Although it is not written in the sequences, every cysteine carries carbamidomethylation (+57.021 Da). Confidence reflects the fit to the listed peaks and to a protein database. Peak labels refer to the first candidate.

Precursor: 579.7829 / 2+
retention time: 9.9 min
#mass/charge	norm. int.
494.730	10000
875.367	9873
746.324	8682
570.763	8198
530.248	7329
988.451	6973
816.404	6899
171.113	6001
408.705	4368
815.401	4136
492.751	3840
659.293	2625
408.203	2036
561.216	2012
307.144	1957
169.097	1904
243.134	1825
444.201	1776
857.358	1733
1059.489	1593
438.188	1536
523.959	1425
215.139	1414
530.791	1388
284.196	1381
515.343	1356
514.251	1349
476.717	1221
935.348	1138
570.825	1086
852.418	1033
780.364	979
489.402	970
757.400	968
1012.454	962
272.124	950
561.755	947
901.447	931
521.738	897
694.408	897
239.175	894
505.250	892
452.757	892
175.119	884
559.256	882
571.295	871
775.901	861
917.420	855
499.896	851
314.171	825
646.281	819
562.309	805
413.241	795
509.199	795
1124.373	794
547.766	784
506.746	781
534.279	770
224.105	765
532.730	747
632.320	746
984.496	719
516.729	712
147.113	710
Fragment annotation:
ion	m/z
y1 +K	147.113
y2 +C	307.144
y3 +H	444.201
y5 +SQ	659.293
y6 +S	746.324
y7 +E	875.367
y7++	438.188
y8 +L	988.451
y8++	494.730
y9 +A	1059.489
y9++	530.248
b2 +VA	171.113
b3 +L	284.196
b4 +E	413.241
b8	852.418
b9 +C	1012.454
y7-H2O	857.358
y9-NH3++	521.738
internal-LE-CO	215.139
internal-LE	243.134
internal-ALE	314.171
Candidate: VALESSQHCK
Confidence: 99%
Other candidates: none
PTMs: only the fixed ones
Monoisotopic mass: 1157.5499 Da
Precursor error: +1.2 ppm
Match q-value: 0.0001
Protein: Nuclear factor NF7 (TGME49_248810, S8ES02)
Residues: 67-76
Species: Toxoplasma gondii
Order not shown by the fragments: S6-Q7

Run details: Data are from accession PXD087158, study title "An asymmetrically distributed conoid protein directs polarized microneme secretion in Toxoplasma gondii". The sample was taken from Toxoplasma gondii ME49. Biotinylated proteins enriched on streptavidin magnetic beads, separated by SDS-PAGE, in-gel reduced, alkylated and trypsin-digested; peptides analysed by LC-MS/MS on Orbitrap Astral and Orbitrap Eclipse. Conditions of this sample: extract: streptavidin enrichment of biotinylated proteins, in-gel tryptic digest. Cleavage enzyme: trypsin.